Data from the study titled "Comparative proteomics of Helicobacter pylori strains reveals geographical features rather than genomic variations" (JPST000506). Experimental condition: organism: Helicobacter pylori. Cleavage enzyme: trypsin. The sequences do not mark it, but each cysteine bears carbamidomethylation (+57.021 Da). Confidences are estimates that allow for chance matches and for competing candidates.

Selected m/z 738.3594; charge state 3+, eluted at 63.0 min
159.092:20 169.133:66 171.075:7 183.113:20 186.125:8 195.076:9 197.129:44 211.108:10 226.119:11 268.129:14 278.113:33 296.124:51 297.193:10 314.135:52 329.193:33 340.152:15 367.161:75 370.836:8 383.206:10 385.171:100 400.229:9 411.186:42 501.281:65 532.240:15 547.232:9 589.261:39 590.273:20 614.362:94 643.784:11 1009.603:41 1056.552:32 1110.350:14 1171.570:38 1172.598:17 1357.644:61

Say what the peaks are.
329.193 is y_3, 400.229 is y_4, 501.281 is y_5, 614.362 is y_6, 1056.552 is y_10, 1171.570 is y_11, 1357.644 is y_12, 314.135 is b_3, 385.171 is b_4, 532.240 is b_5, 589.261 is b_6, 383.206 is y_4-NH3, 195.076 is b_2-H2O, 296.124 is b_3-H2O, 367.161 is b_4-H2O, 169.133 is internal PV-CO, 197.129 is internal PV, 226.119 is internal GAP, 159.092 is immonium W, 590.273 is b_6 isotope

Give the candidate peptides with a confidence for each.
1. [Gln->pyro-Glu]-QTTAFGAPVWDDNNVITAGPR (very strong)